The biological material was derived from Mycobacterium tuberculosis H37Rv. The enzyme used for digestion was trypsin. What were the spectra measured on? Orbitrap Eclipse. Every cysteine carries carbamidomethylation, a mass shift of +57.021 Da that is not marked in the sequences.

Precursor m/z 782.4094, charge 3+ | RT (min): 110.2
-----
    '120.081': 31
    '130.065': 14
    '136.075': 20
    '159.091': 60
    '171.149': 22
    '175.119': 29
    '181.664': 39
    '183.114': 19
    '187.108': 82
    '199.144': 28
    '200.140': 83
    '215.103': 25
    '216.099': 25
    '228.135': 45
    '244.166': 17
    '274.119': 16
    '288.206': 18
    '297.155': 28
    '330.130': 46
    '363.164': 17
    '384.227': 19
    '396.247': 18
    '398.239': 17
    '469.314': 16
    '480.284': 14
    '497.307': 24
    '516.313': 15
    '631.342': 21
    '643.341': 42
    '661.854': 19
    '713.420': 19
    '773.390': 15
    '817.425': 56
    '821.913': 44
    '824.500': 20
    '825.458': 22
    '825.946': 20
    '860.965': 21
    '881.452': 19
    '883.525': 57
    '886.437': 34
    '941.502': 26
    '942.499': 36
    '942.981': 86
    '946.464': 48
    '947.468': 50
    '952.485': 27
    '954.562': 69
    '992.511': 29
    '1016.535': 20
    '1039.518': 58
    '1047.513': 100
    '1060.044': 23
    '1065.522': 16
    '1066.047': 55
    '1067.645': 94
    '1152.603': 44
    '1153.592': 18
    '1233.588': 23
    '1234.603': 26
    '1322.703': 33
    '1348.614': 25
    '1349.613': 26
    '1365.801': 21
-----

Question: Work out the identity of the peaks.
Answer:
120.081 → F immonium
136.075 → Y immonium
175.119 → y1
200.140 → a2
228.135 → b2
288.206 → y2
297.155 → b3-H2O
643.341 → y5
661.854 → y12(2+)
860.965 → y16(2+)
881.452 → y7
942.499 → y17(2+)
952.485 → y8
1039.518 → y9
1152.603 → y10
1322.703 → y12

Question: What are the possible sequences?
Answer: NLSFYAVDLGLLSATHPEELR - 99%
Apparently also in the isolation window: DVDWTEWDDLLR/2 at m/z 781.86, with b2 215.103, b3 330.130, y4 516.313, y5 631.342, y6 817.425, y7 946.464, y8 1047.513, y9 1233.588, y10 1348.614